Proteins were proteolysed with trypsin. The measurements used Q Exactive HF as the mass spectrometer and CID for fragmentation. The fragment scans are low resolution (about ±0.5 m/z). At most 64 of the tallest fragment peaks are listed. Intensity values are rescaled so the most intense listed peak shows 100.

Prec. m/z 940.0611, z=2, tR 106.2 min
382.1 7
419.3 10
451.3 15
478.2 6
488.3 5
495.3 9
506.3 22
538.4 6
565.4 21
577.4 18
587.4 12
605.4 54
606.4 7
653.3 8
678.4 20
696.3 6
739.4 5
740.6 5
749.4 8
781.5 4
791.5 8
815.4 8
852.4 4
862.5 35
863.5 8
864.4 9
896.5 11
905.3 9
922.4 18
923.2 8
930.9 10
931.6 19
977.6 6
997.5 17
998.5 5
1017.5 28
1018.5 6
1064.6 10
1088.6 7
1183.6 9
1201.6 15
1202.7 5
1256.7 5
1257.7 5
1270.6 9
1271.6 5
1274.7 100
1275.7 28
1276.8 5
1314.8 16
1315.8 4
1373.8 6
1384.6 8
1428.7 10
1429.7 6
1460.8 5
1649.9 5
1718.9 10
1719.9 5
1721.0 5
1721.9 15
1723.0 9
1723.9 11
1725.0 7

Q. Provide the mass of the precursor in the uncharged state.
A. In daltons, 1878.108, from (m/z − 1.00728) × 2.

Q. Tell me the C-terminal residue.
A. K, that is, lysine.

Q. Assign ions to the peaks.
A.
451.3,y1
565.4,y2
678.4,y3
791.5,y4
862.5,y5
977.6,y6
1064.6,y7
1274.7,y9
1373.8,y10
1460.8,y11
419.3,b1
506.3,b2
605.4,b3
815.4,b5
1017.5,b7
1088.6,b8
1201.6,b9
1314.8,b10
1428.7,b11
1256.7,y9-18
1257.7,y9-17
488.3,b2-18
587.4,b3-18
1183.6,b9-18
478.2,a2
577.4,a3
930.9,prec-18^2
606.4,b3 iso1
863.5,y5 iso1
1018.5,b7 iso1
1202.7,b9 iso1
1275.7,y9 iso1
1315.8,b10 iso1
1429.7,b11 iso1

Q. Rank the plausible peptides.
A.
  [TMTpro]-NSVPLSDALLNK[TMTpro]: high, 99%

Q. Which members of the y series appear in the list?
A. y1, y2, y3, y4, y5, y6, y7, y9, y10 and y11.

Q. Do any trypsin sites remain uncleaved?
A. Zero missed sites.

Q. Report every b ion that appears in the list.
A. b1, b2, b3, b5, b7, b8, b9, b10 and b11.

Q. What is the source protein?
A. Dual specificity protein kinase TTK (TTK, P33981), residues 75 to 86.